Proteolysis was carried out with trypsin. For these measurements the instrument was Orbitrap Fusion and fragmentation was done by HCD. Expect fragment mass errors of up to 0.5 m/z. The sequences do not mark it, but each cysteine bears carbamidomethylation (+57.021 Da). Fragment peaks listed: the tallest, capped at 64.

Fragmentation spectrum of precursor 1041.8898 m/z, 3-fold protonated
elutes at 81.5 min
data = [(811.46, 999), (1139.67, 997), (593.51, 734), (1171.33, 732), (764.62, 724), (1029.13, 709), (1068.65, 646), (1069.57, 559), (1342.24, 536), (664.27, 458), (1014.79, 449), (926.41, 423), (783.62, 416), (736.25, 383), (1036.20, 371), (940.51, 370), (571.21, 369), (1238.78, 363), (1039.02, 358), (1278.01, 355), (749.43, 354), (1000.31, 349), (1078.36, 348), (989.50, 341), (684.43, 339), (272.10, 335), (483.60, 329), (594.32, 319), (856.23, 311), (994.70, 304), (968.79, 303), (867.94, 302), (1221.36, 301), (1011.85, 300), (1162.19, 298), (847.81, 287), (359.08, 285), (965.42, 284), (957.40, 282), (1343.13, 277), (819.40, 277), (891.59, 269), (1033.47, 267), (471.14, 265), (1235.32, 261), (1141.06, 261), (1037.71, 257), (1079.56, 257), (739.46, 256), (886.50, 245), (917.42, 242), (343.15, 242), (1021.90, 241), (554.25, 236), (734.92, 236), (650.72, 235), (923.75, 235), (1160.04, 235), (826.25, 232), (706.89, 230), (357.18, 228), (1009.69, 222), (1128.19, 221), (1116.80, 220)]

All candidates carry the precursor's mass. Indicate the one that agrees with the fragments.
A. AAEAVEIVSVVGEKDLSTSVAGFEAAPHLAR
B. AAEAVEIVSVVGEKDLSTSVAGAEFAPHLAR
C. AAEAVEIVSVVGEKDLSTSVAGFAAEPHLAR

B, AAEAVEIVSVVGEKDLSTSVAGAEFAPHLAR.

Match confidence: strong
Interpreted peaks:
mz,ion
359.08,y3
593.51,y5
664.27,y6
811.46,y7
940.51,y8
471.14,y8^2
1139.67,y11
1238.78,y12
1000.31,y19^2
1078.36,y21^2
1171.33,y23^2
272.10,b3
343.15,b4
571.21,b6
684.43,b7
783.62,b8
749.43,b15^2
1162.19,y23-18^2
1068.65,y10 or b11
1036.20,p-18^3
594.32,y5 iso1